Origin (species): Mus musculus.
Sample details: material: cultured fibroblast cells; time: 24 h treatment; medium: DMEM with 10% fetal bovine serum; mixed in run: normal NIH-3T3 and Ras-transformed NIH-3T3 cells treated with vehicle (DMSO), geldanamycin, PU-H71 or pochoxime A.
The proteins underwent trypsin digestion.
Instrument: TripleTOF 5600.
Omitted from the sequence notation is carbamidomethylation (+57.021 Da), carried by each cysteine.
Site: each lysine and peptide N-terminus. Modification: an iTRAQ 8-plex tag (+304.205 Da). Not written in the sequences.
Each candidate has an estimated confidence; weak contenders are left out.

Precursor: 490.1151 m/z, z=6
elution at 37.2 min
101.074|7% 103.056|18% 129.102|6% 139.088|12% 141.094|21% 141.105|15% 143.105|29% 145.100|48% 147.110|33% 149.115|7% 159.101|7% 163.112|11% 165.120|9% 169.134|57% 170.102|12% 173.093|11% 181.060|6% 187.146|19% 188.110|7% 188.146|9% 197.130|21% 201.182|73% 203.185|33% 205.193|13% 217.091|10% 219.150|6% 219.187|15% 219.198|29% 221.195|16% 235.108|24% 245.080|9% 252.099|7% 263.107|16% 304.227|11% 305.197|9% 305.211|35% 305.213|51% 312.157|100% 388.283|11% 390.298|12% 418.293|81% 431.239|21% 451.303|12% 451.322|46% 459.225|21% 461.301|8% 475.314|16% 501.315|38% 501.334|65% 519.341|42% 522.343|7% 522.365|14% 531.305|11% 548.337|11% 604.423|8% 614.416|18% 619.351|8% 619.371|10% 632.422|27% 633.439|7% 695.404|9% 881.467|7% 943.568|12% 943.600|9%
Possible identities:
1. ITLPVDFVTADKFDENAK: probable
Mods: only the fixed ones | Elemental formula: C113[13C]21H215N30[15N]3O39 | Calculated monoisotopic mass: 2934.6471 Da | Species: Mus musculus
Fragment matches: 305.211 [whole tag], 390.298 [a1], 418.293 [b1], 451.322 [y1], 501.334 [b2-H2O], 519.341 [b2], 522.343 [y2], 604.423 [a3], 614.416 [b3-H2O], 619.371 [y3-NH3], 632.422 [b3], 943.568 [b6]